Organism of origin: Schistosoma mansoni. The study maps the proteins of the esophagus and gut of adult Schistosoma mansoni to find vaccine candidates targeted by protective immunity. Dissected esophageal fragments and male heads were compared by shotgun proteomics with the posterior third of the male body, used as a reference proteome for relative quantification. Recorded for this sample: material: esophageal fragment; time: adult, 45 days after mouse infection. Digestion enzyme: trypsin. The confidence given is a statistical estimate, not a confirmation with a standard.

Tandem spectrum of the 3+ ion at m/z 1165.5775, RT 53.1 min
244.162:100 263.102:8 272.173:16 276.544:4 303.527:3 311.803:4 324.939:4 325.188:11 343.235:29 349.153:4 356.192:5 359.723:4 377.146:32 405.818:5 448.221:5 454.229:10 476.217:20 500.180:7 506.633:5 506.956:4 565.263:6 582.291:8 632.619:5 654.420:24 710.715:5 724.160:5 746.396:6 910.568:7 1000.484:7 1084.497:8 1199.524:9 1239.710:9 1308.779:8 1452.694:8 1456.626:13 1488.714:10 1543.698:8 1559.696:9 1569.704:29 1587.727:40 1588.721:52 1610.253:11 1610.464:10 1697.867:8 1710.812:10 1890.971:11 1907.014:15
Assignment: SSNSGTGVSHGLDSSTIPLNEQSSQNVNQLIVPK - 60%
Precursor neutral mass: 3493.711 Da
Assignments: 244.162 -> y2 | 325.188 -> internal-PLN | 343.235 -> y3 | 356.192 -> internal-NQL | 454.229 -> internal-PLNE | 910.568 -> y8 | 1084.497 -> b12 | 1199.524 -> b13 | 1239.710 -> y11 | 1456.626 -> b16-H2O | 1569.704 -> b17-H2O | 1587.727 -> b17 | 1588.721 -> b17 M+1 | 1697.867 -> y15 | 1890.971 -> y17-NH3